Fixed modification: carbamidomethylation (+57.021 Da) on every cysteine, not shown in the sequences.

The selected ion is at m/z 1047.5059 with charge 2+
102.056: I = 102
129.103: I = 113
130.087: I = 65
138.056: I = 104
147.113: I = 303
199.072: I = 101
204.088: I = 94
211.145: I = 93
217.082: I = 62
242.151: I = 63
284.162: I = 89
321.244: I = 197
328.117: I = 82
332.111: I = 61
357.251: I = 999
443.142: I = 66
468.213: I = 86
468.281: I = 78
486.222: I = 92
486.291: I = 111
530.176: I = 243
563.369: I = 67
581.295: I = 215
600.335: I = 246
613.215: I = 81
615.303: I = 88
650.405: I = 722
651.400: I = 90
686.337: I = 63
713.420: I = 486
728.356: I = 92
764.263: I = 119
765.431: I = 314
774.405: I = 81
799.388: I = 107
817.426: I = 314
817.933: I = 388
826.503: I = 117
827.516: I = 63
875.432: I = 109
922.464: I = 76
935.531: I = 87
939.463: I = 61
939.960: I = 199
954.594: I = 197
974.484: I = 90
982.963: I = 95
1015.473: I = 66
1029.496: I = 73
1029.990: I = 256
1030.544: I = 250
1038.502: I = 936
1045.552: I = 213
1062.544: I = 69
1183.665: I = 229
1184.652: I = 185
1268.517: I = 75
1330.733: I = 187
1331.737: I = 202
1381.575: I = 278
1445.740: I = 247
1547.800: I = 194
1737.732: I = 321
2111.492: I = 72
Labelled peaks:
102.056,a1
129.103,y1-H2O
130.087,y1-NH3
147.113,y1
199.072,b2-H2O
211.145,int(PL)
217.082,b2
328.117,b3-H2O
332.111,int(SED)
357.251,y3
443.142,b4-H2O
468.281,y4-H2O
486.291,y4
530.176,b5-H2O
600.335,y5
713.420,y6
764.263,b7
817.426,y14++
817.933,y14++ isotope
826.503,y7
939.463,y16++
954.594,y8
982.963,y17++
1038.502,precursor-H2O++
1183.665,y10
1330.733,y11
1331.737,y11 isotope
1381.575,b12
1445.740,y12
1737.732,b15
Best hit: ESEDSTDFNDKILNEPLK 99%
Elemental formula: C89H140N22O36; Intensity explained: 59%; Bond coverage: 13 of 17; From protein: Small ribosomal subunit protein uS2m (MRPS2, Q9Y399); Taxon: Homo sapiens; Neutral mass: 2092.997 Da; Order not shown by the fragments: E3-D4, S5-T6, N9-D10, P16-L17

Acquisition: The specimen is from Homo sapiens. The sample: extract: whole proteome; method: triplex SILAC (light/medium/heavy), basic reversed-phase fractionation, Q Exactive; silac mix: light DMSO, medium lenalidomide 1 uM, heavy lenalidomide 10 uM; fraction: 14. The enzyme used for digestion was trypsin. Fragmentation by HCD.